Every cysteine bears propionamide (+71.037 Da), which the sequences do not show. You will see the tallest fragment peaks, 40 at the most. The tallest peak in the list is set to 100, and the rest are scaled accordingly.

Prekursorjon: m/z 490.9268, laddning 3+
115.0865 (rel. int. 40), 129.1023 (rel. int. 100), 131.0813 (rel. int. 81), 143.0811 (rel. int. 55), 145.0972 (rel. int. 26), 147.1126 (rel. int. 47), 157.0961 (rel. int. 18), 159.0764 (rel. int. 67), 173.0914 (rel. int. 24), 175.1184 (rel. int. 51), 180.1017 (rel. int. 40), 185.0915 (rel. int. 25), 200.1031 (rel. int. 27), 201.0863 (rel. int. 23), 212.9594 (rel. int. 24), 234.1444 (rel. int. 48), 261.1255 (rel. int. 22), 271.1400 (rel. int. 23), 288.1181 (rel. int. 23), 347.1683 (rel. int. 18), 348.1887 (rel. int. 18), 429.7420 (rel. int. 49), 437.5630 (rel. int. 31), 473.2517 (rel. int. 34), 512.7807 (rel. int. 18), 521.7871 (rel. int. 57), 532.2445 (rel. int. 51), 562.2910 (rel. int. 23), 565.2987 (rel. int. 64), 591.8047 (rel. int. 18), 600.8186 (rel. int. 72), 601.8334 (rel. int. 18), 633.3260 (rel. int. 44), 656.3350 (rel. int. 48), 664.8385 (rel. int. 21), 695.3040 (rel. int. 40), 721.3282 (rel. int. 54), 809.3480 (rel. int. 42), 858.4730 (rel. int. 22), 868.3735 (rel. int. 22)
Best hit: AAQASPSPKAGATTGR, probability 99%
Formula: C60H103N21O22
Calculated monoisotopic mass: 1469.7587 Da
Error: -0.1 ppm
Share of listed intensity explained: 59%
Bond coverage: 9 of 15
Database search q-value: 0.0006
Organism: Bos taurus
Specificity: one end was not made by the enzyme
Residues the ladder does not order: P8-K9, G11-G15
Interpreted peaks:
ion	m/z
a2	115.09
int(AS-CO)	131.08
b2	143.08
int(AT-CO)	145.10
int(SP-CO)	157.10
int(AS)	159.08
int(AT)	173.09
y1	175.12
int(SP)	185.09
int(AQ)	200.10
b3	271.14
y9++	429.74
y10++	473.25
y11-H2O++	512.78
y11++	521.79
y6	562.29
y12++	565.30
y13-H2O++	591.80
y13++	600.82
y7	633.33
y14-NH3++	656.34
y14++	664.84
y9	858.47

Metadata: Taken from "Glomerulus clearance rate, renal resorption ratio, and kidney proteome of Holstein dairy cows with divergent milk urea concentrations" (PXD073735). The sample under study is from Bos taurus. The protease used was trypsin. The instrument used was Q Exactive HF.